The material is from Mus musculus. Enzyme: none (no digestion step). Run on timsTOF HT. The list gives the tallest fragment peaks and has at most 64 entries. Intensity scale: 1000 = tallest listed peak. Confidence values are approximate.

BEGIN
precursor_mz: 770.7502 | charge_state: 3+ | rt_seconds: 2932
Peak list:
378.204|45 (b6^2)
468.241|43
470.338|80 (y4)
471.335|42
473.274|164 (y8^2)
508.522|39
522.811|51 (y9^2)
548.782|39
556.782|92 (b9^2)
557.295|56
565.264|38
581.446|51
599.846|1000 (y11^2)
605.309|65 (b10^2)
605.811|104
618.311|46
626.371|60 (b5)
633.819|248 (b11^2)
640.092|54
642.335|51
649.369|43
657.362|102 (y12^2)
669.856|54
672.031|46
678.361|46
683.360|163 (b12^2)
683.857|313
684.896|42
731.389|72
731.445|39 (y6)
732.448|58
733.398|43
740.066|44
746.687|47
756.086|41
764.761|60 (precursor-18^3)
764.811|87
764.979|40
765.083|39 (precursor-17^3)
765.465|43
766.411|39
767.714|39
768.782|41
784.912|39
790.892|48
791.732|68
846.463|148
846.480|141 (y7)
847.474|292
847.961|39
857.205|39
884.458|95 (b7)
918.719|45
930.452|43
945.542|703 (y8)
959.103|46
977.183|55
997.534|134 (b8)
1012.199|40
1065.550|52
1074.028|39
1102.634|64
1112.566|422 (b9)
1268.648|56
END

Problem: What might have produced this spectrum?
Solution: LLYHVEELDPGVVDNFPLLK
Assignment confidence: 99%

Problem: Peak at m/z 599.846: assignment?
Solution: m/z: 599.846 | Ion: y11^2 | Description: the last 11 residues (PGVVDNFPLLK), charge 2+

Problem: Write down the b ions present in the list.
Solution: b5, b6, b7, b8, b9, b10, b11 and b12.

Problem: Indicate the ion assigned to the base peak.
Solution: The identity of the m/z 599.846 peak is y11^2: the last 11 residues (PGVVDNFPLLK), charge 2+.